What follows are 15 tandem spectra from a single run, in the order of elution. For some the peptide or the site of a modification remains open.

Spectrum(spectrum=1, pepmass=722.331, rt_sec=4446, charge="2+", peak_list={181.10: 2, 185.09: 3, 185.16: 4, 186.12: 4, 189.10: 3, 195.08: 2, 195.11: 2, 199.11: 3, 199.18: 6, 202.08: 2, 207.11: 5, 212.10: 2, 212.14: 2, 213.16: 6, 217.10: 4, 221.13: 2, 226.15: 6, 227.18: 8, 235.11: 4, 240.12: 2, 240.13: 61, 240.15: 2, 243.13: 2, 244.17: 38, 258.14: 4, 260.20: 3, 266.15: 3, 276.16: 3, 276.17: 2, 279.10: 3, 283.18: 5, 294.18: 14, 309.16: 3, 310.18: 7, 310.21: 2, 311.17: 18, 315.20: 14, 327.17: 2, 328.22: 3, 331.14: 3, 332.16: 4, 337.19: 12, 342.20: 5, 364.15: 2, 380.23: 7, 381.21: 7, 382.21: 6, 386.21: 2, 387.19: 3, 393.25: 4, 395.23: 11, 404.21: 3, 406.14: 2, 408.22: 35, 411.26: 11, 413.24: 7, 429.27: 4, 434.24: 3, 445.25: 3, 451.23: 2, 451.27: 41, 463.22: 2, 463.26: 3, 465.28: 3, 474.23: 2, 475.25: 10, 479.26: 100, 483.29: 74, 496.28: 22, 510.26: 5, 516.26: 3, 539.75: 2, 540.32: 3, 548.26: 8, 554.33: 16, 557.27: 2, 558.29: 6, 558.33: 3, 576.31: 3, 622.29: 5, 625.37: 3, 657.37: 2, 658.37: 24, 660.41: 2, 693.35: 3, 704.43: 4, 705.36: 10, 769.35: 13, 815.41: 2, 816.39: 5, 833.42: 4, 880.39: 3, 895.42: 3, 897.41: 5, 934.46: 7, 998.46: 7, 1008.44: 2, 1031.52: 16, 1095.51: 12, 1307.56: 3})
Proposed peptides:
  FSNPTQFM[Oxidation]AQEK, 0.90
Formula: C63H94N16O21S
Backbone bonds with an ion: 9 of 11
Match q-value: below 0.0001
Neutral mass: 1442.647 Da
Annotated peaks:
276.16	y2
404.21	y3
475.25	y4
622.29	y5
769.35	y6
897.41	y7
998.46	y8
1095.51	y9
548.26	y9²⁺
235.11	b2
258.14	y2-H2O
386.21	y3-H2O
387.19	y3-NH3
558.29	y5-CH4SO
705.36	y6-CH4SO
833.42	y7-CH4SO
880.39	y7-NH3
934.46	y8-CH4SO
1031.52	y9-CH4SO
516.26	y9-CH4SO²⁺
539.75	y9-NH3²⁺
217.10	b2-H2O
331.14	b3-H2O
207.11	a2

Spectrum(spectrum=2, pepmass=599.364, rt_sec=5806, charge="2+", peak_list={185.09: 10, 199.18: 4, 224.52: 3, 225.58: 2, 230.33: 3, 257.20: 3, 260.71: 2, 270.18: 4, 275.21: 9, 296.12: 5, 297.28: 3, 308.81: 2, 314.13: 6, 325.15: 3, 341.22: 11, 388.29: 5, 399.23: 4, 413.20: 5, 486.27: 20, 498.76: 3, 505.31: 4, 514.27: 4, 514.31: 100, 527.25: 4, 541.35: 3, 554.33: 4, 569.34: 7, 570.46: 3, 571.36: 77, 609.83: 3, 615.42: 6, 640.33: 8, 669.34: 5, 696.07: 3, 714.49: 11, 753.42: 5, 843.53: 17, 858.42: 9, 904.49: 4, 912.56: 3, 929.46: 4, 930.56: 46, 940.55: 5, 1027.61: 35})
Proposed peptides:
  GIPSEVNLLKK, 0.99
Formula: C54H96N14O16
Backbone bonds with an ion: 7 of 10
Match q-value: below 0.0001
Neutral mass: 1196.713 Da
Annotated peaks:
275.21	y2
388.29	y3
615.42	y5
714.49	y6
843.53	y7
930.56	y8
1027.61	y9
514.31	y9²⁺
257.20	y2-H2O
912.56	y8-H2O
505.31	y9-H2O²⁺
185.09	int(PS)
296.12	int(PSE-H2O)
314.13	int(PSE)
341.22	int(NLL)
413.20	int(PSEV)
527.25	int(PSEVN)
640.33	int(PSEVNL)

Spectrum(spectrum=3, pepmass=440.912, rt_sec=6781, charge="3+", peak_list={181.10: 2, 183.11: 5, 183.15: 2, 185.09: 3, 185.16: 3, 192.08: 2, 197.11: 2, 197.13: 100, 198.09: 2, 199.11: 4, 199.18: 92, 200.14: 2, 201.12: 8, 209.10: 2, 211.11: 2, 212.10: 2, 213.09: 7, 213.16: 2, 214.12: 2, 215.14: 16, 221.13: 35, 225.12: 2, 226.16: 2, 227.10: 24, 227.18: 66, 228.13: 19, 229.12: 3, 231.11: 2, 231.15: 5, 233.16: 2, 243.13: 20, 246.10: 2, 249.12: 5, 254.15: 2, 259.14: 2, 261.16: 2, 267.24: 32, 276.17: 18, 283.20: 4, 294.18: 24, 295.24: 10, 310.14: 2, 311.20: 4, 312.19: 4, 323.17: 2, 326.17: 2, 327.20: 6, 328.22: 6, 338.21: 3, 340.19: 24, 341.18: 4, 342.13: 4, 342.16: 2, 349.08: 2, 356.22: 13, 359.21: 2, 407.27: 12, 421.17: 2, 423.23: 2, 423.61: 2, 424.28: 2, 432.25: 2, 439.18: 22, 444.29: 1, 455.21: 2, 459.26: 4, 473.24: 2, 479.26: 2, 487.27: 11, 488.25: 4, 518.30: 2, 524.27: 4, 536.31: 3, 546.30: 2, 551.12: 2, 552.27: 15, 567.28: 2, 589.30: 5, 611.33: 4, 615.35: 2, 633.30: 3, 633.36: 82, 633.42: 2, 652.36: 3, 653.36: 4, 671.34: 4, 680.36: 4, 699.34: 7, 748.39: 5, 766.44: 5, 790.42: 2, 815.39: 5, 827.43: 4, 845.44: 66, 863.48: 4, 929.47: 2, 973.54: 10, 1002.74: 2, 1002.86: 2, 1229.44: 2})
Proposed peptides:
  VTFKPDPEIFK, 0.99
Formula: C64H97N13O17
Backbone bonds with an ion: 9 of 10
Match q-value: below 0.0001
Neutral mass: 1319.714 Da
Annotated peaks:
294.18	y2
407.27	y3
536.31	y4
633.36	y5
748.39	y6
845.44	y7
423.23	y7²⁺
973.54	y8
487.27	y8²⁺
611.33	y10²⁺
201.12	b2
276.17	y2-H2O
518.30	y4-H2O
615.35	y5-H2O
827.43	y7-H2O
183.11	b2-H2O
459.26	b4-NH3
671.34	b6-NH3
310.14	int(PDP)
340.19	int(PEI)
341.18	int(KPD)
342.13	int(DPE)
439.18	int(PDPE)
455.21	int(DPEI)
488.25	int(FKPD)
552.27	int(PDPEI)
699.34	int(PDPEIF)

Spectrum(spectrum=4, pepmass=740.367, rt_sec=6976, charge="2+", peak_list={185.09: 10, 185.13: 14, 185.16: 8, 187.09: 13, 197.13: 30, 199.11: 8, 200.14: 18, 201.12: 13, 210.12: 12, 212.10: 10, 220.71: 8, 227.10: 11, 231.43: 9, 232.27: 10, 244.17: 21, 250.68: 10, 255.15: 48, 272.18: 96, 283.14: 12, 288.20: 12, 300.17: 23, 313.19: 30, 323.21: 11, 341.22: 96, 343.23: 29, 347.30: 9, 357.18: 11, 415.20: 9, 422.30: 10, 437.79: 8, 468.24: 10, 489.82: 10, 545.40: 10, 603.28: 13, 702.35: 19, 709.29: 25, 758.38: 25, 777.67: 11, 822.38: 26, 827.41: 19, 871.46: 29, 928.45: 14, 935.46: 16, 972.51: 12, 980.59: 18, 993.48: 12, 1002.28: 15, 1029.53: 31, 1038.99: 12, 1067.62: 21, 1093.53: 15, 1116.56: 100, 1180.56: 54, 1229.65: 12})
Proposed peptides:
  WLSGTLLQSM[Oxidation]GDR, 0.90
Formula: C63H102N18O21S
Backbone bonds with an ion: 5 of 12
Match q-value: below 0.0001
Neutral mass: 1478.719 Da
Annotated peaks:
709.29	y6
822.38	y7
935.46	y8
468.24	y8²⁺
1093.53	y10
1180.56	y11
300.17	b2
758.38	y7-CH4SO
871.46	y8-CH4SO
972.51	y9-CH4SO
1029.53	y10-CH4SO
1116.56	y11-CH4SO
1229.65	y12-CH4SO
272.18	a2

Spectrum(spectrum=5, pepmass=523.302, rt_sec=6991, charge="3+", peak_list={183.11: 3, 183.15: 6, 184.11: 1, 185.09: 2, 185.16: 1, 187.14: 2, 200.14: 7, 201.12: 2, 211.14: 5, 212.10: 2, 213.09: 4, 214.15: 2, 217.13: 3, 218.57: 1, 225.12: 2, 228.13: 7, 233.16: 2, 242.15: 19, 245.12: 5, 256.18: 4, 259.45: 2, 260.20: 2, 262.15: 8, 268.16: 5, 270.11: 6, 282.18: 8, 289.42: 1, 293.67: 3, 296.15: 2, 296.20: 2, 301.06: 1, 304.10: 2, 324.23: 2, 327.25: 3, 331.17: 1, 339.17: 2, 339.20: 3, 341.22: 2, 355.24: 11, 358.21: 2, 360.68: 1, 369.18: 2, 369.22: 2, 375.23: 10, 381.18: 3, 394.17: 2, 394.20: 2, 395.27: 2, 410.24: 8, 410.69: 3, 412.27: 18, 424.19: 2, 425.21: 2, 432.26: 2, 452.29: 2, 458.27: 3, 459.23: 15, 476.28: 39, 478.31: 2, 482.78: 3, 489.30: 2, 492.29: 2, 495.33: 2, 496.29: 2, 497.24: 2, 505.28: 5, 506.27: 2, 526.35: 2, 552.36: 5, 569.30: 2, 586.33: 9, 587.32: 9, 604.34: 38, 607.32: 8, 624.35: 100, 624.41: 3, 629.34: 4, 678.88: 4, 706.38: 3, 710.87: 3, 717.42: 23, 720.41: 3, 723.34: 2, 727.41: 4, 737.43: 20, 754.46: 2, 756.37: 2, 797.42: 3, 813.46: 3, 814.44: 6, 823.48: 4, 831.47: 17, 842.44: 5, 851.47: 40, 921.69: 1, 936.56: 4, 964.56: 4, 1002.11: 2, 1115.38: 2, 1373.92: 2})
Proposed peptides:
  RVVGPDINLQTLSR, 0.99
Formula: C67H118N22O21
Backbone bonds with an ion: 10 of 13
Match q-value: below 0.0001
Neutral mass: 1566.884 Da
Annotated peaks:
262.15	y2
375.23	y3
476.28	y4
604.34	y5
717.42	y6
831.47	y7
256.18	b2
355.24	b3
412.27	b4
624.35	b6
737.43	b7
369.22	b7²⁺
851.47	b8
964.56	b9
482.78	b9²⁺
245.12	y2-NH3
358.21	y3-NH3
458.27	y4-H2O
586.33	y5-H2O
587.32	y5-NH3
293.67	y5-H2O²⁺
813.46	y7-H2O
814.44	y7-NH3
492.29	b5-NH3
720.41	b7-NH3
327.25	a3
823.48	a8
936.56	a9
183.11	int(LS-H2O)
185.09	int(PD-CO)
200.14	int(IN-CO)
201.12	int(LS)
213.09	int(PD)
214.15	int(LQ-CO)
228.13	int(IN)
242.15	int(LQ)
270.11	int(GPD)
341.22	int(INL)
369.18	int(VGPD)

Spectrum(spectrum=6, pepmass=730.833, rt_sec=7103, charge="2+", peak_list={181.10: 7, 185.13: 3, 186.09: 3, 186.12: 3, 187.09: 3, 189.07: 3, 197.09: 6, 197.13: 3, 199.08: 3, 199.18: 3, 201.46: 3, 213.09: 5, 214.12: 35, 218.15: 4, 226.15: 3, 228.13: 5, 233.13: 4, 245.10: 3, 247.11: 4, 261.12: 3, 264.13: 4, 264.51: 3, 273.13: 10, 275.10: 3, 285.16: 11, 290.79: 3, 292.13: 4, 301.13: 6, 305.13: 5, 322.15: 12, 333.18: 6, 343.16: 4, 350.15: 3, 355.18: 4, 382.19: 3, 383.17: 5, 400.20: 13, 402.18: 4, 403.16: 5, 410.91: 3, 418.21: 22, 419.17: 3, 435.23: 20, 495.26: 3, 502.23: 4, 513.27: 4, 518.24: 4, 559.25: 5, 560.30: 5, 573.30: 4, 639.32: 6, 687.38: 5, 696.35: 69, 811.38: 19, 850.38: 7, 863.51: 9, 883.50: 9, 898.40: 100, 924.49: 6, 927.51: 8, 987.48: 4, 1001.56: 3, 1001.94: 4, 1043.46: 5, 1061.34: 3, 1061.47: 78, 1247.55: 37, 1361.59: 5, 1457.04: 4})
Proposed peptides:
  VNWYSDGGFPYR, 0.99
Formula: C69H89N17O19
Backbone bonds with an ion: 8 of 11
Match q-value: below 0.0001
Neutral mass: 1459.651 Da
Annotated peaks:
435.23	y3
639.32	y5
696.35	y6
811.38	y7
898.40	y8
1061.47	y9
1247.55	y10
1361.59	y11
214.12	b2
400.20	b3
418.21	y3-NH3
1043.46	y9-H2O
197.09	b2-NH3
382.19	b3-H2O
383.17	b3-NH3
186.12	a2
233.13	int(PY-CO)
261.12	int(PY)
273.13	int(NW-CO)
301.13	int(NW)
322.15	int(WY-CO)
350.15	int(WY)

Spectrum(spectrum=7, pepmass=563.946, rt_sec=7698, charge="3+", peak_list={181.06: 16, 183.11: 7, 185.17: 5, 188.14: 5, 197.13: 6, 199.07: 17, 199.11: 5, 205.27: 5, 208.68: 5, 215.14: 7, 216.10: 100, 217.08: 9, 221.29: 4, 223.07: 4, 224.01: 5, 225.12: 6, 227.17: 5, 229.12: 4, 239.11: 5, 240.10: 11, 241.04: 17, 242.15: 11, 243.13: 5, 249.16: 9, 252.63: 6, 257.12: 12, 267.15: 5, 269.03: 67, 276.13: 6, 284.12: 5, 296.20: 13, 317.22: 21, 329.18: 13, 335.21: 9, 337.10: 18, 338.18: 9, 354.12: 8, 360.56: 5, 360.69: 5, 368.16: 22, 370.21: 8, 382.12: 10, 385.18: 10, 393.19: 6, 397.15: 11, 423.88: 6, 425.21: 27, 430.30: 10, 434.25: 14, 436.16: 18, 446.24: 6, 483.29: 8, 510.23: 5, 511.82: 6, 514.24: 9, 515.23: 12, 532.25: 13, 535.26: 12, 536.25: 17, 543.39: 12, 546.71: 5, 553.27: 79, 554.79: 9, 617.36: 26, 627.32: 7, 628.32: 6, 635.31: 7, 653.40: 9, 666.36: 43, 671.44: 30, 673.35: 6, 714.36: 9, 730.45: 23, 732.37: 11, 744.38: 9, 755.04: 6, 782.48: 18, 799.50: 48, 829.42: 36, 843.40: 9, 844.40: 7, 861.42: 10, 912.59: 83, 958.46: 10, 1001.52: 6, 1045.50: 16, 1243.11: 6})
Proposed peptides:
  QQQFLSEYLQSYR, 0.99
Formula: C76H112N20O24
Backbone bonds with an ion: 10 of 12
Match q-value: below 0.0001
Neutral mass: 1688.816 Da
Annotated peaks:
338.18	y2
425.21	y3
553.27	y4
666.36	y5
829.42	y6
958.46	y7
1045.50	y8
257.12	b2
385.18	b3
532.25	b4
732.37	b6
861.42	b7
535.26	y4-H2O
536.25	y4-NH3
239.11	b2-H2O
240.10	b2-NH3
368.16	b3-NH3
514.24	b4-H2O
515.23	b4-NH3
627.32	b5-H2O
628.32	b5-NH3
714.36	b6-H2O
843.40	b7-H2O
Probably co-isolated: SQIQQLLGIK [z=2] - b2 216.10, y3 317.22, b3 329.18, y4 430.30, y5 543.39, y6 671.44, y7 799.50, y8 912.59

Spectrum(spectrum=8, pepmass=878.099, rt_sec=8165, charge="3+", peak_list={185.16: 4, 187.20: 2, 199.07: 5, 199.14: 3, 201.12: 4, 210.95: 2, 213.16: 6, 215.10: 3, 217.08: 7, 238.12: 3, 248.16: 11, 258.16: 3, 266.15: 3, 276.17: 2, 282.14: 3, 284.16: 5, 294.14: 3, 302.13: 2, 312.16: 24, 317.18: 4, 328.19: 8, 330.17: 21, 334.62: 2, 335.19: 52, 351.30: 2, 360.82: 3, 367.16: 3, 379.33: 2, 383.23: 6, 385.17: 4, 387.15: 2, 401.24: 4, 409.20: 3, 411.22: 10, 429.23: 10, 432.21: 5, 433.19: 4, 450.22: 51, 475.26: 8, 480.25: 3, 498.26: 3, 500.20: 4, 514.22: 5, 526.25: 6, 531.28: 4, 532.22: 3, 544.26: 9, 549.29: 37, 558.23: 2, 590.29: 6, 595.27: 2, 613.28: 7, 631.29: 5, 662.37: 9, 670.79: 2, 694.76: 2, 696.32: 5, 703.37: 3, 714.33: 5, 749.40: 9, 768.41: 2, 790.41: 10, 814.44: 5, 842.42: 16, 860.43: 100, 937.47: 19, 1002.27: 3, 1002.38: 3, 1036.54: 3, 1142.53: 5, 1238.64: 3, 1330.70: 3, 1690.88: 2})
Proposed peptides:
  VVTQTINDSDSYATTVFSLDAQTR, 0.90
Formula: C112H178N30O43
Backbone bonds with an ion: 9 of 23
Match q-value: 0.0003
Neutral mass: 2631.275 Da
Annotated peaks:
276.17	y2
475.26	y4
590.29	y5
703.37	y6
790.41	y7
937.47	y8
1036.54	y9
1238.64	y11
199.14	b2
258.16	y2-H2O
411.22	b4-NH3
1142.53	b11-H2O

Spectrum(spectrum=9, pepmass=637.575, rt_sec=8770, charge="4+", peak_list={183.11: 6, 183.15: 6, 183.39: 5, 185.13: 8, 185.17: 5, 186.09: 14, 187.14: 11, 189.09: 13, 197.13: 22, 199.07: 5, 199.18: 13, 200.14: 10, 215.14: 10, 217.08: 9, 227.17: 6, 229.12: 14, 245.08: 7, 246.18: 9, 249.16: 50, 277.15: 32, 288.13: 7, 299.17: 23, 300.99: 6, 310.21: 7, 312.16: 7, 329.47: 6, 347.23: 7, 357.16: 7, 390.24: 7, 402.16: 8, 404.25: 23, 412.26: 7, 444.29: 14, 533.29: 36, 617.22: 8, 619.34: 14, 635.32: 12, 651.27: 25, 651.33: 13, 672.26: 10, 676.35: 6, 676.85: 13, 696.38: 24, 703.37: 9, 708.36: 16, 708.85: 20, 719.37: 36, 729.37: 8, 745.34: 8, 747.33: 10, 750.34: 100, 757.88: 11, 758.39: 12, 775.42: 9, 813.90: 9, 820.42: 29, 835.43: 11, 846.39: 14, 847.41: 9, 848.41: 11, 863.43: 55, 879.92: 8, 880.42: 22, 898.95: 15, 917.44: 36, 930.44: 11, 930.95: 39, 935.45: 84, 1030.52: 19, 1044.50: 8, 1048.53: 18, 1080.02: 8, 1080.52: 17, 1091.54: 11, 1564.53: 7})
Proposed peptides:
  IYLANITDEVDSLM[Oxidation]EKHDVAVR, 0.90
Formula: C110H179N29O38S
Backbone bonds with an ion: 8 of 21
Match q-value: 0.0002
Neutral mass: 2546.271 Da
Annotated peaks:
444.29	y4
696.38	y6
708.36	y12²⁺
757.88	y13²⁺
879.92	y15²⁺
930.44	y16²⁺
277.15	b2
390.24	b3
676.35	y12-CH4SO²⁺
813.90	y14-NH3²⁺
249.16	a2
708.85	y12²⁺+i
758.39	y13²⁺+i

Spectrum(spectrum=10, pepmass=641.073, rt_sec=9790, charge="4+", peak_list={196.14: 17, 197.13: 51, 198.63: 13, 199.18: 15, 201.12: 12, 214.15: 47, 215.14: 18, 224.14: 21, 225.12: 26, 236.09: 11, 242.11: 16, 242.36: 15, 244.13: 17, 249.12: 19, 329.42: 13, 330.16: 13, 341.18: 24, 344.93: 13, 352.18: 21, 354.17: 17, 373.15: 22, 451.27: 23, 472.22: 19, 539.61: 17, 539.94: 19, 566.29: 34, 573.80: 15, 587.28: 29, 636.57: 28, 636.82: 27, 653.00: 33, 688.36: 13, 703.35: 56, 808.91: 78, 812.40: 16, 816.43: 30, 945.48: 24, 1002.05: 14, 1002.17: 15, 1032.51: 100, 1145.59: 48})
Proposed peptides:
  QIEFSPDKPGSMVISEIHDLYR, 0.90
Formula: C114H177N29O36S
Backbone bonds with an ion: 10 of 21
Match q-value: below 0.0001
Neutral mass: 2560.263 Da
Annotated peaks:
451.27	y3
566.29	y4
703.35	y5
352.18	y5²⁺
816.43	y6
1032.51	y8
1145.59	y9
688.36	y11²⁺
539.61	y14³⁺
653.00	y17³⁺
945.48	b8
808.91	b15²⁺
224.14	b2-H2O
225.12	b2-NH3
354.17	b3-NH3
587.28	b5-H2O
214.15	a2
636.57	prec-H2O⁴⁺
636.82	prec-NH3⁴⁺
201.12	int(IS)
242.11	int(PGS)
244.13	int(DK)
330.16	int(ISE)
341.18	int(PDK)
373.15	int(PGSM)
472.22	int(PGSMV)
539.94	y14³⁺+i

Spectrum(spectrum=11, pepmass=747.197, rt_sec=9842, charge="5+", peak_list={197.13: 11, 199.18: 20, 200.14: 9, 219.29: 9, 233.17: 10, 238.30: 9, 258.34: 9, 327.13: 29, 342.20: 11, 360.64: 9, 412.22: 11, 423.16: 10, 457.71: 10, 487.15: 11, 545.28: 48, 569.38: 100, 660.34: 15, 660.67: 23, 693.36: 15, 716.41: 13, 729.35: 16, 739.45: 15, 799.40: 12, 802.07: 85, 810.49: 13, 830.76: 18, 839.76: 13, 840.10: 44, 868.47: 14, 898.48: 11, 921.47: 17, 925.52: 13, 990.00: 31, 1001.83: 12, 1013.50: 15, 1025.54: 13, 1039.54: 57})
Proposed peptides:
  TRPELAMVDSDKGITNLHVPNDIIIDASM[Oxidation]PVVVR, 0.90
Formula: C161H271N45O52S2
Backbone bonds with an ion: 9 of 33
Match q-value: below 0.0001
Neutral mass: 3730.949 Da
Annotated peaks:
569.38	y5
716.41	y6
898.48	b8
1013.50	b9
921.47	b17²⁺
990.00	b18²⁺
660.34	b18³⁺
1039.54	b19²⁺
693.36	b19³⁺
802.07	b22³⁺
839.76	b23³⁺
739.45	y7-CH4SO
810.49	y8-CH4SO
868.47	y16-H2O²⁺
197.13	int(VP)
327.13	int(PND)
342.20	int(DII)
660.67	b18³⁺+i

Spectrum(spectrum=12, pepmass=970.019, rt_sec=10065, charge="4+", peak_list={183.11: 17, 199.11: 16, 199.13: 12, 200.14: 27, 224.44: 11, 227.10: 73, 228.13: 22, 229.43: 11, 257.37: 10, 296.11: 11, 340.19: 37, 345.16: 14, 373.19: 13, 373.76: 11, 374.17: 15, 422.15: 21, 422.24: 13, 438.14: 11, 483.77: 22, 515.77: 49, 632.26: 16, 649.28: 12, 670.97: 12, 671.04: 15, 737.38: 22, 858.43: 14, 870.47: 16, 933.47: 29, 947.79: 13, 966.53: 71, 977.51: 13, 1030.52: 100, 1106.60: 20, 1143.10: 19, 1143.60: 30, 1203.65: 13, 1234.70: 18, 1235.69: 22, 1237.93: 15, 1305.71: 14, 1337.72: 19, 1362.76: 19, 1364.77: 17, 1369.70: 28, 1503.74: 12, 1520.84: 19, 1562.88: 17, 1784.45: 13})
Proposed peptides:
  QVYEELLASGAIKPKPEIDEALLPELPPSVQEVM[Oxidation]K, 0.60
Neutral mass: 3876.047 Da
Annotated peaks:
933.47	y8
1030.52	y9
515.77	y9²⁺
1143.60	y10
1369.70	y12
228.13	b2
649.28	b5
966.53	y9-CH4SO
483.77	y9-CH4SO²⁺
373.19	b3-H2O
374.17	b3-NH3
632.26	b5-NH3
858.43	b7-NH3
200.14	a2
340.19	int(PEI)
422.15	int(YEE)

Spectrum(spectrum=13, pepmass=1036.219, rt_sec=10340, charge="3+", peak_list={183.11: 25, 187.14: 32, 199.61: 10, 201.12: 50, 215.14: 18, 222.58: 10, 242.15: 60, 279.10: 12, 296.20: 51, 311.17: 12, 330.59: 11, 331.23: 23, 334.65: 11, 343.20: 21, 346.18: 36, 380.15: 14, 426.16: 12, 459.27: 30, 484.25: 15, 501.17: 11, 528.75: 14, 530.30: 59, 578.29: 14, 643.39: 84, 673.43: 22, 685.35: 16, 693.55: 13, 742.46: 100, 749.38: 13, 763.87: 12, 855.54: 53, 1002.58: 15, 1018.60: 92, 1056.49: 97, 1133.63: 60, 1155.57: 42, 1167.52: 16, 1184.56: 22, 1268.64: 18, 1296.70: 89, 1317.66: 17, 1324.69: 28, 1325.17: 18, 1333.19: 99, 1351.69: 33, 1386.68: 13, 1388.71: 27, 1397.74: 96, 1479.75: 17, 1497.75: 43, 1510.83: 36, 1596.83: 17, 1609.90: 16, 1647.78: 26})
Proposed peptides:
  VTIQPTERPGTTTDVLTYDYLVIALGNR, 0.99
Formula: C138H224N36O45
Backbone bonds with an ion: 14 of 27
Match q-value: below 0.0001
Neutral mass: 3105.635 Da
Annotated peaks:
346.18	y3
459.27	y4
530.30	y5
643.39	y6
742.46	y7
855.54	y8
1018.60	y9
1133.63	y10
1296.70	y11
1397.74	y12
1510.83	y13
1609.90	y14
1333.19	y24²⁺
201.12	b2
1497.75	b14
749.38	b14²⁺
1596.83	b15
1324.69	b24²⁺
1388.71	y25-NH3²⁺
183.11	b2-H2O
296.20	b3-H2O
1479.75	b14-H2O
187.14	int(TI-CO)
215.14	int(TI)
242.15	int(IQ)
279.10	int(YD)
343.20	int(TIQ)
380.15	int(TYD)

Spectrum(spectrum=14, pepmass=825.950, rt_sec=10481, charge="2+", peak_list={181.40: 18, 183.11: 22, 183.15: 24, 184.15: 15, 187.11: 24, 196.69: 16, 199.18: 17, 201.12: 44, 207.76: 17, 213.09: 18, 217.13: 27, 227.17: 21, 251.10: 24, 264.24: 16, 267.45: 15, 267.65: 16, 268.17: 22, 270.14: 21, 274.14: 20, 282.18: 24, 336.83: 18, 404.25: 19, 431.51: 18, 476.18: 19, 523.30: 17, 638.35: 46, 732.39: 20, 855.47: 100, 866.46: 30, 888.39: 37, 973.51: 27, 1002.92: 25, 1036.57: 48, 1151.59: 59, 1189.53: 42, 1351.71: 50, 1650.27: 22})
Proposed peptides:
  LSVSIDGLDIFSGISK, 0.90
Formula: C74H123N17O25
Backbone bonds with an ion: 7 of 15
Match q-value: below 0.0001
Neutral mass: 1649.885 Da
Annotated peaks:
404.25	y4
638.35	y6
866.46	y8
1036.57	y10
1151.59	y11
1351.71	y13
201.12	b2
183.11	b2-H2O
282.18	b3-H2O
274.14	int(SVS)

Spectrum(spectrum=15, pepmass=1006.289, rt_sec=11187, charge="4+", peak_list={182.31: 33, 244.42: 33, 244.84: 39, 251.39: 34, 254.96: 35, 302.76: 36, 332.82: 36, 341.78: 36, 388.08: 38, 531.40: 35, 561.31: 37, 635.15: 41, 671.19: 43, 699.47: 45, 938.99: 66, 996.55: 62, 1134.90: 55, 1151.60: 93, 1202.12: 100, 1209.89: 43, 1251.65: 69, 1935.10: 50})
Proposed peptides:
  APFVPLVASNPAVASVVTPESLAAGSAYDLVLDLQNNRR, 0.60
Neutral mass: 4021.127 Da
Annotated peaks:
1151.60	y21²⁺
1202.12	y22²⁺
1251.65	y23²⁺
996.55	b10

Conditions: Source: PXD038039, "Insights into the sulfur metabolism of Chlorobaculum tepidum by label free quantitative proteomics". Species: Chlorobaculum tepidum TLS. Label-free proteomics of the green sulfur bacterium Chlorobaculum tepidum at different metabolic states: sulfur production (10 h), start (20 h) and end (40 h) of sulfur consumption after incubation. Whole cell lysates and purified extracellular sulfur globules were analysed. The sample: material: whole cell lysate; time: 40 hours post incubation. Cleavage enzyme: trypsin. MS2 fragmentation method: HCD.